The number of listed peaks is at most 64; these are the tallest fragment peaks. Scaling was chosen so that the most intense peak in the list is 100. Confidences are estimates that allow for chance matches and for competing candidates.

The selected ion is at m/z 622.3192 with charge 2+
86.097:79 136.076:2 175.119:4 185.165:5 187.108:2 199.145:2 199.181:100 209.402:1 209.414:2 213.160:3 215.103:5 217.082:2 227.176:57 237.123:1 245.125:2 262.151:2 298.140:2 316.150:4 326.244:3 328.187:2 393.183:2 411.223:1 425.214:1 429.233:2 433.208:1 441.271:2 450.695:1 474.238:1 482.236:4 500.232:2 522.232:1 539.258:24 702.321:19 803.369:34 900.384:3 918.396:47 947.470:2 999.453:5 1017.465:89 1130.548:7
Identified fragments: 86.097 -> immonium L/I | 136.076 -> immonium Y | 175.119 -> y1 | 185.165 -> internal IV-CO | 187.108 -> internal VD-CO | 199.181 -> a2 | 213.160 -> internal IV | 215.103 -> internal VD | 217.082 -> internal DT | 227.176 -> b2 | 245.125 -> y2-NH3 | 262.151 -> y2 | 298.140 -> internal VDT-H2O | 316.150 -> internal VDT | 326.244 -> b3 | 328.187 -> internal IVD | 393.183 -> y7-H2O²⁺ | 425.214 -> y3 | 429.233 -> internal IVDT | 441.271 -> b4 | 450.695 -> y8-H2O²⁺ | 482.236 -> y4 | 500.232 -> y9-H2O²⁺ | 522.232 -> y5-NH3 | 539.258 -> y5 | 702.321 -> y6 | 803.369 -> y7 | 900.384 -> y8-H2O | 918.396 -> y8 | 999.453 -> y9-H2O | 1017.465 -> y9 | 1130.548 -> y10
Top hit: IIVDTYGGYSR
Confidence in the match: 99%
Close rivals: none
Modifications: none
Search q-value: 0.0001
Precursor neutral mass: 1242.624 Da
Order taken from the database: none

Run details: Sample species: Synechocystis sp. PCC 6803 substr. GT-I. Sample details: strain: PCC 6803 substrain GT-I; material: cells; medium: BG-11; setting: turbidostat photobioreactor, artificial day-night light regime, 7% CO2. Proteins were cut into peptides with trypsin. Fragmentation was carried out by HCD, with Q Exactive HF as the instrument.